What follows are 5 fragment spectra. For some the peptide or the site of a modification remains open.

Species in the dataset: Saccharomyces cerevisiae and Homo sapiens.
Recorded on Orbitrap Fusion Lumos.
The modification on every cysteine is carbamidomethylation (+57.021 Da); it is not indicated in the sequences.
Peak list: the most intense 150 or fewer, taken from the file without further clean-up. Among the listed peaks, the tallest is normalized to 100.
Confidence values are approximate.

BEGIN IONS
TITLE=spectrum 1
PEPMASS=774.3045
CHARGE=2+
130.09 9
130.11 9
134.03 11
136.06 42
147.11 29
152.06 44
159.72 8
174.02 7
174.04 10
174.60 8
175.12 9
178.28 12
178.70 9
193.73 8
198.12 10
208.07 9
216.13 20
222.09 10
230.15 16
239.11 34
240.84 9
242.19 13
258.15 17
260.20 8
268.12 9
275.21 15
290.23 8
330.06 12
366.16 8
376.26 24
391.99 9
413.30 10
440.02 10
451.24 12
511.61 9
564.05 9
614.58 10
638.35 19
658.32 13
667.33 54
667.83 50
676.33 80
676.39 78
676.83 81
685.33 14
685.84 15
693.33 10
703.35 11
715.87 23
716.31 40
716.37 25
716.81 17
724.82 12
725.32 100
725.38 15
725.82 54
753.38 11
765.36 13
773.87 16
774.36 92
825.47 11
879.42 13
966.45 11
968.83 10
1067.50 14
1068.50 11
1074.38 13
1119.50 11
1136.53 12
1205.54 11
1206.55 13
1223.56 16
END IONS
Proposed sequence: KSS(ph)TSGS(ph)DFDTKK
P(correct): 0.60
Next best: KS(ph)STSGS(ph)DFDTKK (prob. 0.15); KSS(ph)TS(ph)GSDFDTKK (prob. 0.10)
Same sequence; the site is what is uncertain.
Identified fragments (best match):
* 147.11 = y1
* 275.21 = y2
* 376.26 = y3
* 638.35 = y5
* 753.38 = y6
* 216.13 = b2
* 130.09 = y1-NH3
* 879.42 = y8-H3PO4
* 966.45 = y9-H3PO4
* 1067.50 = y10-H3PO4
* 198.12 = b2-H2O
* 1074.38 = b10-H3PO4
* 725.32 = p-H3PO4++
* 725.82 = p-H3PO4++ isotope
* 1068.50 = y10-H3PO4 isotope

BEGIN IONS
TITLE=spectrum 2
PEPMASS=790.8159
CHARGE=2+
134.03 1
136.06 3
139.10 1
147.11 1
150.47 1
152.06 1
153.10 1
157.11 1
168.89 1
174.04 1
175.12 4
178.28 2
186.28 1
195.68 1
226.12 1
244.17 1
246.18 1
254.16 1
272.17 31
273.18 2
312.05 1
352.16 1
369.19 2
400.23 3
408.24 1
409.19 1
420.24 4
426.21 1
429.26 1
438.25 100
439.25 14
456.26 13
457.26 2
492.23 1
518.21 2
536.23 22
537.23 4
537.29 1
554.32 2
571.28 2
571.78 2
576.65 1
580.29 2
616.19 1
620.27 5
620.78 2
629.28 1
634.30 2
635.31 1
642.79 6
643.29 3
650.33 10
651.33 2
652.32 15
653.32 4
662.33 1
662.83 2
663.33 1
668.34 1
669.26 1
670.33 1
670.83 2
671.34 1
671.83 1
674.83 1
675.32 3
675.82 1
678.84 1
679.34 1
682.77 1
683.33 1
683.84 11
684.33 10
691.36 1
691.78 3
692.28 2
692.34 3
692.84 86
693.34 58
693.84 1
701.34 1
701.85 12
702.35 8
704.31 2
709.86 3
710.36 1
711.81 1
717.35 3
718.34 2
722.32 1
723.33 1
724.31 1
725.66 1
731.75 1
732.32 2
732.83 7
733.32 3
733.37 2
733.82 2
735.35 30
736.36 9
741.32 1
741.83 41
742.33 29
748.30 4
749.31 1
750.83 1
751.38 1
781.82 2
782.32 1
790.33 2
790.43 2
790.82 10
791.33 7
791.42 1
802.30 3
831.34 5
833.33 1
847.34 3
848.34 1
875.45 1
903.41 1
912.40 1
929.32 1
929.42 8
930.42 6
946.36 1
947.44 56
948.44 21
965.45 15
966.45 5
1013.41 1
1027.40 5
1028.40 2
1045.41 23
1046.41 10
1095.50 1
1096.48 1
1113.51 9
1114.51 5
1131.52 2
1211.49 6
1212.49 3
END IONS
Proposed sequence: KDRHDT(ph)PDPS(ph)PR
P(correct): 0.99
Next best: none in contention
Mass error: -0.6 ppm | Matched intensity: 57% | Residues the ladder does not order: K1-R3, P7-D8, P9-S10
Identified fragments:
* 175.12 = y1
* 272.17 = y2
* 536.23 = y4
* 748.30 = y6
* 929.32 = y7
* 400.23 = b3
* 537.29 = b4
* 652.32 = b5
* 833.33 = b6
* 1045.41 = b8
* 157.11 = y1-H2O
* 254.16 = y2-H2O
* 438.25 = y4-H3PO4
* 518.21 = y4-H2O
* 650.33 = y6-H3PO4
* 831.34 = y7-H3PO4
* 946.36 = y8-H3PO4
* 620.27 = y10-H3PO4++
* 226.12 = b2-H2O
* 634.30 = b5-H2O
* 735.35 = b6-H3PO4
* 947.44 = b8-H3PO4
* 1027.40 = b8-H2O
* 1211.49 = b10-H3PO4
* 741.83 = p-H3PO4++
* 781.82 = p-H2O++
* 790.82 = p++
* 409.19 = int. DRH
* 273.18 = y2 isotope
* 439.25 = y4-H3PO4 isotope
* 537.23 = y4 isotope
* 620.78 = y10-H3PO4++ isotope
* 635.31 = b5-H2O isotope
* 651.33 = y6-H3PO4 isotope
* 653.32 = b5 isotope
* 736.36 = b6-H3PO4 isotope
* 742.33 = p-H3PO4++ isotope
* 749.31 = y6 isotope
* 782.32 = p-H2O++ isotope
* 791.33 = p++ isotope
* 948.44 = b8-H3PO4 isotope
* 1028.40 = b8-H2O isotope
* 1046.41 = b8 isotope
* 1212.49 = b10-H3PO4 isotope

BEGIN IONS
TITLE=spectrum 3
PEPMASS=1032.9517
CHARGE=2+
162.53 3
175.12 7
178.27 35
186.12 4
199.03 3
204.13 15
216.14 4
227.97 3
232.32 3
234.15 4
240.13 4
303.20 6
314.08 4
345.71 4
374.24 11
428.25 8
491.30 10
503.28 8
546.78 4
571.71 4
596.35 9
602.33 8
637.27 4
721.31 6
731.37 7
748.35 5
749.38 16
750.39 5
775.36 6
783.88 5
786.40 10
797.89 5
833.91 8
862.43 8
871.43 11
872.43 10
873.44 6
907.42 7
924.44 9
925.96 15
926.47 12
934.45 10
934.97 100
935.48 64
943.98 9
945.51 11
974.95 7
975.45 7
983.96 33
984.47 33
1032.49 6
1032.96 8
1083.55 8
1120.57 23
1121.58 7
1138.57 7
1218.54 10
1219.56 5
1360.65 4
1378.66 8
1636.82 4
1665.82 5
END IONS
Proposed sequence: unassigned

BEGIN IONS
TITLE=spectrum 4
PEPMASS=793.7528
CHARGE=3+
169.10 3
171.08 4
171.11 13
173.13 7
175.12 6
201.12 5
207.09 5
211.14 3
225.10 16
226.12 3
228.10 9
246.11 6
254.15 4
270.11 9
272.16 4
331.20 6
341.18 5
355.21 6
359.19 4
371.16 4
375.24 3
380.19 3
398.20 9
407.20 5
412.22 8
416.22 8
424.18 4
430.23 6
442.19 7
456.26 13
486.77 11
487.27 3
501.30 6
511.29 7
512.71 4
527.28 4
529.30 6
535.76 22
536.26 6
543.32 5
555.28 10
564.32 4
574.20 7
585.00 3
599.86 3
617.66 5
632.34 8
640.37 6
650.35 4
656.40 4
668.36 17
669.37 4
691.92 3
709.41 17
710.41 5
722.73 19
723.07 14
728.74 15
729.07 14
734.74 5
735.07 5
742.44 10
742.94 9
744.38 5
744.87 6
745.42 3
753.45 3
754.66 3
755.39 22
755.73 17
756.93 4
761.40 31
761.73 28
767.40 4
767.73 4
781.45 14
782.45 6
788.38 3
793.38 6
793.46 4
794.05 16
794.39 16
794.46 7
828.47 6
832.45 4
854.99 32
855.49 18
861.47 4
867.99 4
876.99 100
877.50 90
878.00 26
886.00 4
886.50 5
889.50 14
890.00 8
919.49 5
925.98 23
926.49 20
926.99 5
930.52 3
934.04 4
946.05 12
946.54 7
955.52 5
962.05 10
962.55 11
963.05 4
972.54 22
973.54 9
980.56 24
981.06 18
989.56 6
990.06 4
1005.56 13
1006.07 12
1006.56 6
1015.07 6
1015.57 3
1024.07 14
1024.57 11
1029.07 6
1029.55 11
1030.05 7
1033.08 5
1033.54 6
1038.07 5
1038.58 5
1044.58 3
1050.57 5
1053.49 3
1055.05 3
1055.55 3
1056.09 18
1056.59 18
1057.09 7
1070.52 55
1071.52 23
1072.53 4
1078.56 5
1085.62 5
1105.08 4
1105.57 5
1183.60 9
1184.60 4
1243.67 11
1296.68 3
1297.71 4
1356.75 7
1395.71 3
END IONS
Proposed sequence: AVTSGLPGDTALLLPPS(ph)PRPSPR
P(correct): 0.98
Next best: none in contention
Mass error: +0.3 ppm | Matched intensity: 52% | Residues the ladder does not order: A1-V2, P7-L12, P15-S17, P18-R19, P20-P22
Identified fragments:
* 175.12 = y1
* 456.26 = y4
* 709.41 = y6
* 355.21 = y6++
* 1070.52 = y9
* 535.76 = y9++
* 1183.60 = y10
* 1296.68 = y11
* 925.98 = y17++
* 1105.08 = y21++
* 171.11 = b2
* 272.16 = b3
* 359.19 = b4
* 416.22 = b5
* 529.30 = b6
* 972.54 = y9-H3PO4
* 1053.49 = y9-NH3
* 486.77 = y9-H3PO4++
* 1085.62 = y10-H3PO4
* 543.32 = y10-H3PO4++
* 599.86 = y11-H3PO4++
* 656.40 = y12-H3PO4++
* 691.92 = y13-H3PO4++
* 742.44 = y14-H3PO4++
* 828.47 = y16-H3PO4++
* 876.99 = y17-H3PO4++
* 1056.09 = y21-H3PO4++
* 254.15 = b3-H2O
* 341.18 = b4-H2O
* 398.20 = b5-H2O
* 511.29 = b6-H2O
* 962.05 = b20-H3PO4++
* 1005.56 = b21-H3PO4++
* 331.20 = a4
* 501.30 = a6
* 173.13 = int. VT-CO
* 201.12 = int. VT
* 211.14 = int. LP
* 228.10 = int. TSG-H2O
* 246.11 = int. TSG
* 270.11 = int. PGD
* 371.16 = int. PGDT
* 442.19 = int. PGDTA
* 555.28 = int. PGDTAL
* 487.27 = y9-H3PO4++ isotope
* 536.26 = y9++ isotope
* 710.41 = y6 isotope
* 742.94 = y14-H3PO4++ isotope
* 877.50 = y17-H3PO4++ isotope
* 878.00 = y17-H3PO4++ 2nd isotope
* 926.49 = y17++ isotope
* 926.99 = y17++ 2nd isotope
* 962.55 = b20-H3PO4++ isotope
* 963.05 = b20-H3PO4++ 2nd isotope
* 973.54 = y9-H3PO4 isotope
* 1006.07 = b21-H3PO4++ isotope
* 1006.56 = b21-H3PO4++ 2nd isotope
* 1056.59 = y21-H3PO4++ isotope
* 1057.09 = y21-H3PO4++ 2nd isotope
* 1071.52 = y9 isotope
* 1072.53 = y9 2nd isotope
* 1105.57 = y21++ isotope
* 1184.60 = y10 isotope
* 1297.71 = y11 isotope

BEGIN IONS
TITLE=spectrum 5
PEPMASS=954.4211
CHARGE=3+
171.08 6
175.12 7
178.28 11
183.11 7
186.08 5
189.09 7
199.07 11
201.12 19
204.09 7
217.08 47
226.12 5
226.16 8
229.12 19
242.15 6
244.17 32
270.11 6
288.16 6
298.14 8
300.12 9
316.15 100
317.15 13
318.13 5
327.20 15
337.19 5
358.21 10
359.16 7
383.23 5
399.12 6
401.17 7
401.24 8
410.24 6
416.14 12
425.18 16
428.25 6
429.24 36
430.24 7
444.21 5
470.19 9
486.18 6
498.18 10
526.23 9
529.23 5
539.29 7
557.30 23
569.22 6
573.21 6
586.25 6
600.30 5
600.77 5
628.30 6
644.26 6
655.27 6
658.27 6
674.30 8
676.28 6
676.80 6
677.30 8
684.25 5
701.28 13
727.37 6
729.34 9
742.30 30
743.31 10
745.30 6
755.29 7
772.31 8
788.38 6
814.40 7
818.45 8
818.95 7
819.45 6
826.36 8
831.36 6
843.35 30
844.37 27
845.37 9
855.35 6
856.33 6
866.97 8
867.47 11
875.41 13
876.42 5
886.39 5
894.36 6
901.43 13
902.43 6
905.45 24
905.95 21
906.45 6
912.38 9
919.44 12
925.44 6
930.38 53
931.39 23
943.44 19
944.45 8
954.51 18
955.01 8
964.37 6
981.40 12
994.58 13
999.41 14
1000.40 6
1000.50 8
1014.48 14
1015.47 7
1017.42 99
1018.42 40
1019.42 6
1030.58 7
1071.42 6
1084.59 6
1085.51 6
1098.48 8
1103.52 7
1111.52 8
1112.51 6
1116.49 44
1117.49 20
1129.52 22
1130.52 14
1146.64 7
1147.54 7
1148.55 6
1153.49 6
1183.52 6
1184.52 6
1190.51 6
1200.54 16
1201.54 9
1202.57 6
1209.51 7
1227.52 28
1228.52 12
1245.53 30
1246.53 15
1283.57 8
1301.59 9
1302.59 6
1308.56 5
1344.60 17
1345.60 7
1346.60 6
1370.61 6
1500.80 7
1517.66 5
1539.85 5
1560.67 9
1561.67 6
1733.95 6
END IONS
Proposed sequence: TDVIQGDDVADATSEVEVSSTSETT(ph)PK
P(correct): 0.99
Next best: none in contention
Mass error: +1.0 ppm | Matched intensity: 67% | Residues the ladder does not order: T1-D2, G6-D7, D11-A12, S14-E15, P26-K27
Identified fragments:
* 244.17 = y2
* 425.18 = y3
* 526.23 = y4
* 655.27 = y5
* 742.30 = y6
* 843.35 = y7
* 930.38 = y8
* 1017.42 = y9
* 1116.49 = y10
* 1245.53 = y11
* 1344.60 = y12
* 1560.67 = y14
* 831.36 = y15++
* 217.08 = b2
* 316.15 = b3
* 429.24 = b4
* 557.30 = b5
* 729.34 = b7
* 844.37 = b8
* 943.44 = b9
* 1014.48 = b10
* 1200.54 = b12
* 1301.59 = b13
* 1517.66 = b15
* 226.16 = y2-H2O
* 327.20 = y3-H3PO4
* 204.09 = y3-H2O++
* 428.25 = y4-H3PO4
* 912.38 = y8-H2O
* 919.44 = y9-H3PO4
* 999.41 = y9-H2O
* 1098.48 = y10-H2O
* 1147.54 = y11-H3PO4
* 1227.52 = y11-H2O
* 875.41 = y17-H3PO4++
* 199.07 = b2-H2O
* 298.14 = b3-H2O
* 539.29 = b5-H2O
* 826.36 = b8-H2O
* 925.44 = b9-H2O
* 1183.52 = b12-NH3
* 1283.57 = b13-H2O
* 1370.61 = b14-H2O
* 189.09 = a2
* 288.16 = a3
* 401.24 = a4
* 201.12 = int. EV-CO
* 229.12 = int. EV
* 242.15 = int. IQ
* 300.12 = int. TSE-H2O
* 318.13 = int. TSE
* 359.16 = int. ADAT
* 401.17 = int. DDVA
* 416.14 = int. QGDD
* 317.15 = b3 isotope
* 430.24 = b4 isotope
* 743.31 = y6 isotope
* 845.37 = b8 isotope
* 931.39 = y8 isotope
* 944.45 = b9 isotope
* 1000.40 = y9-H2O isotope
* 1015.47 = b10 isotope
* 1018.42 = y9 isotope
* 1019.42 = y9 2nd isotope
* 1117.49 = y10 isotope
* 1148.55 = y11-H3PO4 isotope
* 1184.52 = b12-NH3 isotope
* 1201.54 = b12 isotope
* 1202.57 = b12 2nd isotope
* 1228.52 = y11-H2O isotope
* 1246.53 = y11 isotope
* 1302.59 = b13 isotope
* 1345.60 = y12 isotope
* 1346.60 = y12 2nd isotope
* 1561.67 = y14 isotope